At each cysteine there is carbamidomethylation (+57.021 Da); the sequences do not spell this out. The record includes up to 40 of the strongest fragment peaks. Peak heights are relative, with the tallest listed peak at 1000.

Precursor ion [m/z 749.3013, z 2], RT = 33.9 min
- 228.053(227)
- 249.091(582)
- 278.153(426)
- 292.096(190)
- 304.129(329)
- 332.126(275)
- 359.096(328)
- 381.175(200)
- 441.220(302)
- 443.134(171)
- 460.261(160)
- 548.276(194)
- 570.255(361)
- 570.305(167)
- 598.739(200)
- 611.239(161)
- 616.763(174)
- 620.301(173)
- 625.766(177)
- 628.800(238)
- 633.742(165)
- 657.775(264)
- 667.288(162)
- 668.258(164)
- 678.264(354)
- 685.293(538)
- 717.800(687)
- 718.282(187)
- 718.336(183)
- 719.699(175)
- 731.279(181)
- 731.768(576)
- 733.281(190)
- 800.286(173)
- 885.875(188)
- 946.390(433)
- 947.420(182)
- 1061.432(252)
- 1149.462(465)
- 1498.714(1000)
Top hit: M[+15.9949]TTSDNFDEYMK
Probability: 95%
Runners-up: M[+15.9949]TSSENFDEYMK, 5%
Chemical formula: C62H92N14O25S2; Theoretical neutral mass: 1496.5799 Da; Backbone bonds with an ion: 7 of 11; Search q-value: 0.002; Order taken from the database: M1-T2, T3-S4, N6-F7, M11-K12
Assigned peaks (best match): b2 249.091, y2 278.153, b3-H2O 332.126, y3 441.220, y4 570.255, y5-H2O 667.288, y5-NH3 668.258, y5 685.293, y7 946.390, y8 1061.432

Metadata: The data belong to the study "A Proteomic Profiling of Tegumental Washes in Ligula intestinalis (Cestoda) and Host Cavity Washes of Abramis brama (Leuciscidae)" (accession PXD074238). The sample: extract: PBS wash with protease inhibitors. Protease: trypsin. Data were collected on timsTOF Pro.